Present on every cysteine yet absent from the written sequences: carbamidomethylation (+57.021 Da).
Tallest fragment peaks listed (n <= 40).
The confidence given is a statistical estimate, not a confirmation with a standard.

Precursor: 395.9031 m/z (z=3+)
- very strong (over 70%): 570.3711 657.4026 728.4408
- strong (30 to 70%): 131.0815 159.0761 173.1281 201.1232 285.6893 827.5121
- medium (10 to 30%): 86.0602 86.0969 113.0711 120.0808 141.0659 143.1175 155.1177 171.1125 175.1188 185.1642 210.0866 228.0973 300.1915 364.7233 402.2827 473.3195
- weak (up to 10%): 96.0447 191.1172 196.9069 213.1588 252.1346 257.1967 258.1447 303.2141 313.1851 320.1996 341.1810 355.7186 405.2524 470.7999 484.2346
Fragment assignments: 175.12 (y_1); 303.21 (y_2); 402.28 (y_3); 473.32 (y_4); 570.37 (y_5); 285.69 (y_5++); 657.40 (y_6); 728.44 (y_7); 364.72 (y_7++); 827.51 (y_8); 470.80 (y_9++); 159.08 (b_2); 320.20 (y_6-H2O++); 355.72 (y_7-H2O++); 405.25 (y_8-H2O++); 141.07 (b_2-H2O); 228.10 (b_3-H2O); 341.18 (b_4-H2O); 131.08 (a_2); 143.12 (int VA-CO); 171.11 (int VA); 173.13 (int SL-CO); 185.16 (int LV-CO); 201.12 (int SL); 213.16 (int LV); 258.14 (int VAS); 300.19 (int SLV); 86.10 (immonium L/I)
Top candidate: GTSLVASPAVKR (confident)
Modifications: none
Chemical formula: C51H92N16O16
Calculated mass: 1184.6877 Da
Explained intensity: 88%
Bonds covered: 10 of 11
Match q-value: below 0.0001
Taxon: Sordaria macrospora
Residues the ladder does not order: G1-T2

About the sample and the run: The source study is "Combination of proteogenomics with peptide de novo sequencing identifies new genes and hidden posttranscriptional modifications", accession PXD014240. organism=Sordaria macrospora. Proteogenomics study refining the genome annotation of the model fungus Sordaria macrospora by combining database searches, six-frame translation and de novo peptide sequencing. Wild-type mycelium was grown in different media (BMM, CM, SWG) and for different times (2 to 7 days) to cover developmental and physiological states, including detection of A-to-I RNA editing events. Conditions of this sample: strain: R19027 (wild type); genotype: wild type; genome: PRJNA391581; material: mycelium; time: 7 days; medium: BMM liquid medium; method: trypsin digestion, pH 8. The peptides come from proteins digested with trypsin.